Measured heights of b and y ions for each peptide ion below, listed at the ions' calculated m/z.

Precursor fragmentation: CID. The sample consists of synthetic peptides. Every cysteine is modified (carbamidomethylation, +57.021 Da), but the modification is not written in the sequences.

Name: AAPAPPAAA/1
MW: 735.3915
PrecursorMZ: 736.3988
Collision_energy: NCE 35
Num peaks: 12
232.129 1 y3
240.134 1 b3
311.171 1 b4
329.182 4 y4
408.224 4 b5
426.235 100 y5
497.272 1 y6
505.277 4 b6
576.314 12 b7
594.325 88 y7
647.351 45 b8
665.362 1 y8

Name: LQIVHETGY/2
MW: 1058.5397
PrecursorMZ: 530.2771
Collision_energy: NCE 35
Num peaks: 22
182.081 10 y1
239.103 15 y2
242.150 40 b2
296.184 1 b5 2+
340.150 3 y3
353.164 1 y6 2+
355.234 13 b3
360.706 1 b6 2+
409.706 1 y7 2+
411.229 2 b7 2+
439.740 6 b8 2+
454.302 6 b4
469.193 3 y4
473.735 4 y8 2+
591.361 6 b5
606.252 19 y5
705.320 27 y6
720.404 7 b6
818.404 100 y7
821.452 30 b7
878.473 26 b8
946.463 2 y8

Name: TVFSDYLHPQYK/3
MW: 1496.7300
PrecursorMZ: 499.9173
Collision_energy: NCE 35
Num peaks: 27
147.113 1 y1
201.123 6 b2
268.147 1 y4 2+
310.176 1 y2
336.677 1 y5 2+
348.192 1 b3
393.219 1 y6 2+
435.224 1 b4
438.235 1 y3
474.751 1 y7 2+
482.232 1 b8 2+
530.759 1 b9 2+
532.264 1 y8 2+
535.287 1 y4
550.251 1 b5
575.780 3 y9 2+
594.788 1 b10 2+
649.314 100 y10 2+
672.346 1 y5
676.320 1 b11 2+
698.848 1 y11 2+
713.314 1 b6
785.430 1 y6
826.398 1 b7
948.494 1 y7
1063.521 1 y8
1150.553 1 y9

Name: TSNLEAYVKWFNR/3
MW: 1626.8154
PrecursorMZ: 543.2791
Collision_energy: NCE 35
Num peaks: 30
175.119 2 y1
189.087 33 b2
218.619 1 y3 2+
289.162 4 y2
303.130 15 b3
311.658 6 y4 2+
375.706 16 y5 2+
416.214 15 b4
425.240 11 y6 2+
436.230 15 y3
503.764 4 b9 2+
542.290 1 y8 2+
545.257 1 b5
596.803 2 b10 2+
606.812 100 y9 2+
616.294 3 b6
622.310 46 y4
663.354 90 y10 2+
670.338 1 b11 2+
750.405 12 y5
763.891 60 y12 2+
779.357 3 b7
849.473 5 y6
878.425 7 b8
1006.520 2 b9
1012.536 1 y7
1083.573 1 y8
1192.600 1 b10
1212.616 1 y9
1325.700 1 y10

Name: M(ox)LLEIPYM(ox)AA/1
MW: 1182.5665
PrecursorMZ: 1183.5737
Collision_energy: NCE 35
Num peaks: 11
374.211 2 b3
471.191 2 y4
503.253 4 b4
568.244 100 y5
616.337 8 b5
681.328 10 y6
810.370 4 y7
876.454 3 b7
923.454 3 y8
1023.489 16 b8
1094.526 21 b9